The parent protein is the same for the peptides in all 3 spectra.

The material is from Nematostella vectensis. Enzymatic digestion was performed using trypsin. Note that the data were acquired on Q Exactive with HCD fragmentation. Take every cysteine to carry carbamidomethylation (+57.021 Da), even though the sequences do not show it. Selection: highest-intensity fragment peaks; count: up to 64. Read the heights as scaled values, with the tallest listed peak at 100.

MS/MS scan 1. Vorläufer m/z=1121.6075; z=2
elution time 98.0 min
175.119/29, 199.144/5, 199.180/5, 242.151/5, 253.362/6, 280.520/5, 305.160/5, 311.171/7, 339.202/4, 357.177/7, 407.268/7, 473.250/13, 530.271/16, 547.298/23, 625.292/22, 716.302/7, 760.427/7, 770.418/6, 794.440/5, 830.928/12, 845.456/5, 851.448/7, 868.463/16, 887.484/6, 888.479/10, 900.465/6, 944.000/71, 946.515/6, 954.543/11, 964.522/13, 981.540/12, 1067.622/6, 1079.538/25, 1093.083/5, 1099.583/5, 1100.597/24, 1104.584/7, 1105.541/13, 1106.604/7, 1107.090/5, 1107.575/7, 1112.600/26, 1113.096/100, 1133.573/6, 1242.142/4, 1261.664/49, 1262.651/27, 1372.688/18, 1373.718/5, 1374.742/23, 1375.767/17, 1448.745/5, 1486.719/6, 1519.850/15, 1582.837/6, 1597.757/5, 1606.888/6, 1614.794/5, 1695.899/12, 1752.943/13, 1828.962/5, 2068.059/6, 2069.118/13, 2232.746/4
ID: LLEANNGRLPFASAQIGPAFR
Confidence in the match: 0.99
Also possible: none close
Explained peaks:
1113.096  precursor-NH3++
944.000  y18++
1261.664  y12
175.119  y1
1112.600  precursor-H2O++
1374.742  y13
547.298  y5
530.271  y5-NH3
868.463  b8
1752.943  b17
964.522  b9-NH3
473.250  y4-NH3
1695.899  b16
981.540  b9
851.448  y16++
1582.837  b15
2068.059  b20
946.515  y9
199.180  a2
305.160  y2-NH3
794.440  y15++
242.151  internal QI
339.202  internal IGPA

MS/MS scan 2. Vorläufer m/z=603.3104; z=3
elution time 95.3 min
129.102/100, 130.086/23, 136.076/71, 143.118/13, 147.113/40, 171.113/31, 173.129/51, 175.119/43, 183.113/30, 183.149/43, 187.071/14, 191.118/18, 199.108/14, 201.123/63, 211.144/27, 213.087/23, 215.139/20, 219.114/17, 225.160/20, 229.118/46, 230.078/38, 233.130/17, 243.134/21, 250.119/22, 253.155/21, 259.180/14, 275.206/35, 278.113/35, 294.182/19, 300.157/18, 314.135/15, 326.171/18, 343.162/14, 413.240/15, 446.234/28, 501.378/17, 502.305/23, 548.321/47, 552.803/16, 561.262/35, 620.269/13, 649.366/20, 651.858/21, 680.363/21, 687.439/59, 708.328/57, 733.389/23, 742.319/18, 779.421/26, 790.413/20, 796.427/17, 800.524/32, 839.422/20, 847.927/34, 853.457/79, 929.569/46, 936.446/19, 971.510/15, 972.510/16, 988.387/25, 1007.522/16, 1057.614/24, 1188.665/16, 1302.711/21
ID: IDNYNMQELGELIKK
Confidence in the match: 0.90
Also possible: none close
Explained peaks:
129.102  y1-H2O
136.076  imm Y
201.123  a2
687.439  y6
229.118  b2
929.569  y8
147.113  y1
275.206  y2
847.927  y14++
800.524  y7
1057.614  y9
130.086  y1-NH3
733.389  y12++
1302.711  y11
651.858  y11++
839.422  y14-NH3++
790.413  y13++
300.157  internal ELG
501.378  y4
1188.665  y10
413.240  internal LGEL
343.162  b3
620.269  b5

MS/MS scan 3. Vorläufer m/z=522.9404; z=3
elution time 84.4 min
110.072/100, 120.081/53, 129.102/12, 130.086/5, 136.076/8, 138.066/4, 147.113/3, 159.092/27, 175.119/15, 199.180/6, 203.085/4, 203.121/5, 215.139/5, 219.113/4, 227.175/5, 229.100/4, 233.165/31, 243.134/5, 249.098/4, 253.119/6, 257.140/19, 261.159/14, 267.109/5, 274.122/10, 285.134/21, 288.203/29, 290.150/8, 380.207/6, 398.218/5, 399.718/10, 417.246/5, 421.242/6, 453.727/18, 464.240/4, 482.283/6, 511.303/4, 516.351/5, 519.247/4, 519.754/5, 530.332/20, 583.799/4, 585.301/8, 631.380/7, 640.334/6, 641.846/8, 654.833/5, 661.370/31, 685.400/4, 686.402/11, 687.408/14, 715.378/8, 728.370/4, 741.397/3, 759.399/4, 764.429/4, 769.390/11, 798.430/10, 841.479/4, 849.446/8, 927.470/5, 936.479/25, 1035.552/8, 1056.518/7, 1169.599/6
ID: HFILEEHMLEIR
Confidence in the match: 0.99
Also possible: none close
Explained peaks:
110.072  imm H
120.081  imm F
661.370  y5
288.203  y2
285.134  b2
530.332  y4
257.140  a2
453.727  b7++
175.119  y1
769.390  b6
798.430  y6
399.718  y6++
585.301  y9++
641.846  y10++
715.378  y11++
1056.518  y8
199.180  internal IL-CO
380.207  b3-H2O
1169.599  y9
398.218  b3
417.246  y3
243.134  internal LE
927.470  y7
519.754  y8-H2O++
227.175  internal IL
215.139  internal LE-CO
267.109  internal EH
249.098  internal EH-H2O
511.303  b4
519.247  b8++
464.240  y7++
741.397  a6
Likely interfering peptide: IFAAMVSSMDGAIKK (3+, m/z 523.61): y1 147.113, b2 261.159, y5 516.351, y6 631.380, y8 849.446, y9 936.479, y10 1035.552

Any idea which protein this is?
Glycine--tRNA ligase (NEMVEDRAFT_v1g162025, A7RRU7).

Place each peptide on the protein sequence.
HFILEEHMLEIR (114-125), IDNYNMQELGELIKK (192-206), LLEANNGRLPFASAQIGPAFR (257-277).

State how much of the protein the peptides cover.
Residues covered: 48; residues in the protein: 681; coverage: 7%.